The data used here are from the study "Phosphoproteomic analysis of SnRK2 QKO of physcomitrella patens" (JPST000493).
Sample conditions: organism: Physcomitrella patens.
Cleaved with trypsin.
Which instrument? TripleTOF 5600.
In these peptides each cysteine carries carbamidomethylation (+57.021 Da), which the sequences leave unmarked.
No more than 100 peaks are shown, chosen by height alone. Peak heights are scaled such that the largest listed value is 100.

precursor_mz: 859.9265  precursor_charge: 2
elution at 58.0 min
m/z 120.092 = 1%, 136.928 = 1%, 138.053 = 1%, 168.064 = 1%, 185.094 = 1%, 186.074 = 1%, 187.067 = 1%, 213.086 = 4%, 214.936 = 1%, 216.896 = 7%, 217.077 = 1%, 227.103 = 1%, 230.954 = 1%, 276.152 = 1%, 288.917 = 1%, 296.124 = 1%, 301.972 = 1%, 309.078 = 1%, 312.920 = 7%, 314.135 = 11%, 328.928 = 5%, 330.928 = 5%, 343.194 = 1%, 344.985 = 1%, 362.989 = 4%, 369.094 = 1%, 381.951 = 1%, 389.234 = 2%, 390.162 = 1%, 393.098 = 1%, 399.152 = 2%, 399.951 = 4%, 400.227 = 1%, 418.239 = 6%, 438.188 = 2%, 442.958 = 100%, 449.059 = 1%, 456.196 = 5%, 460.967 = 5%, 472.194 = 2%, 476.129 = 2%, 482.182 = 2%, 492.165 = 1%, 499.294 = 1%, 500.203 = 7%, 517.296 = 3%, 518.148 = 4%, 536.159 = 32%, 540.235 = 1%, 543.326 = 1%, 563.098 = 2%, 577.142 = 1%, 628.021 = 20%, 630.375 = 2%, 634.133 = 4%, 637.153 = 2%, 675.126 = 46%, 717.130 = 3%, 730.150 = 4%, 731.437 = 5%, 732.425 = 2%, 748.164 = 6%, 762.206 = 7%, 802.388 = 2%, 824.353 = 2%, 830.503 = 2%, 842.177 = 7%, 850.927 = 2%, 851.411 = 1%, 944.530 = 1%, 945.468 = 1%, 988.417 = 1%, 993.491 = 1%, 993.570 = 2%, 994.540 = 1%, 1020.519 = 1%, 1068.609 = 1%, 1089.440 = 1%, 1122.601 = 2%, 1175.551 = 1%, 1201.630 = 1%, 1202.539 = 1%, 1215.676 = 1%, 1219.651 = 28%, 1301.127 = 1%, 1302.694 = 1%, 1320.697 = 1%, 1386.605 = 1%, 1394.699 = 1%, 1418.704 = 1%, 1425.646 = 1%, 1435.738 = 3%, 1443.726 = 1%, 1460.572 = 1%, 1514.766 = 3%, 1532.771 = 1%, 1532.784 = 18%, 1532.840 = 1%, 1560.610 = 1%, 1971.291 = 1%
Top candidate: DAPDTPEYVTIQIEK
Assignment confidence: confident
Modifications: none; Formula: C76H119N17O28; Monoisotopic mass: 1717.8410 Da; Error: -1.5 ppm; Matched intensity: 24%; Observed mass: 1717.838 Da; Order not shown by the fragments: D1-A2, E14-K15
Annotation:
mz,ion
276.152,y2
389.234,y3
517.296,y4
630.375,y5
731.437,y6
830.503,y7
993.570,y8
1122.601,y9
1219.651,y10
1320.697,y11
1435.738,y12
1532.784,y13
399.152,b4
500.203,b5
988.417,b9
1202.539,b11
499.294,y4-H2O
1201.630,y10-H2O
1302.694,y11-H2O
1418.704,y12-NH3
1514.766,y13-H2O
482.182,b5-H2O
850.927,prec-H2O 2+
851.411,prec-NH3 2+
296.124,int. PDT-H2O
314.135,int. PDT
343.194,int. TIQ
390.162,int. PEY